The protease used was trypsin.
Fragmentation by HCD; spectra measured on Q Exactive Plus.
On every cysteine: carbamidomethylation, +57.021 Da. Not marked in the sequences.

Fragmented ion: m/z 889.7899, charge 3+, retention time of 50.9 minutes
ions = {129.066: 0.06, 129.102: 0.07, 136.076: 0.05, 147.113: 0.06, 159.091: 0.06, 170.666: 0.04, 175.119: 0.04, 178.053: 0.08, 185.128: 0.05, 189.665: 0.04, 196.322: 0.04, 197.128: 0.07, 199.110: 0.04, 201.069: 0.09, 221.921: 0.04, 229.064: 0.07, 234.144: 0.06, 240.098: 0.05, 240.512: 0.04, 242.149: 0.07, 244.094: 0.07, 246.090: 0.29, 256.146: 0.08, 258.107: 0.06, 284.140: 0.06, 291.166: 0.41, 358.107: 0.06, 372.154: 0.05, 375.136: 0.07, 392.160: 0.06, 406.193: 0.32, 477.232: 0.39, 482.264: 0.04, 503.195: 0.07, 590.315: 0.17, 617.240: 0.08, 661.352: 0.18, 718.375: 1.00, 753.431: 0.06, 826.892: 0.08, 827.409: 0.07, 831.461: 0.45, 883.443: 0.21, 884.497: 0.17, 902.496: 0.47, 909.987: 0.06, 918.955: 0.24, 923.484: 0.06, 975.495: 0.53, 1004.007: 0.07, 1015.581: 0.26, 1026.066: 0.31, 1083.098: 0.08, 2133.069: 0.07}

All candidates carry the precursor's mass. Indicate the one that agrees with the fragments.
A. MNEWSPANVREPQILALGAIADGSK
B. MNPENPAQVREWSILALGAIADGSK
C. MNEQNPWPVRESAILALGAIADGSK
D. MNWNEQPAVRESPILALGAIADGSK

The answer is MNEQNPWPVRESAILALGAIADGSK, option C.

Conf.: 0.99
Fragment ions:
- 129.066: int. GA
- 129.102: y(1)-H2O
- 147.113: y(1)
- 159.091: Imm-W
- 185.128: int. AI
- 197.128: int. PV
- 229.064: b(2)-NH3
- 234.144: y(2)
- 240.098: int. EQ-H2O
- 242.149: int. ALG
- 244.094: int. NE
- 246.090: b(2)
- 256.146: int. PW-CO
- 258.107: int. EQ
- 284.140: int. PW
- 291.166: y(3)
- 358.107: b(3)-NH3
- 372.154: int. NEQ
- 375.136: b(3)
- 406.193: y(4)
- 477.232: y(5)
- 503.195: b(4)
- 590.315: y(6)
- 617.240: b(5)
- 661.352: y(7)
- 718.375: y(8)
- 826.892: b(14) 2+
- 831.461: y(9)
- 883.443: b(15) 2+
- 884.497: y(18) 2+
- 902.496: y(10)
- 918.955: b(16) 2+
- 975.495: b(17) 2+
- 1004.007: b(18) 2+
- 1015.581: y(11)
- 1026.066: y(20) 2+
- 1083.098: y(21) 2+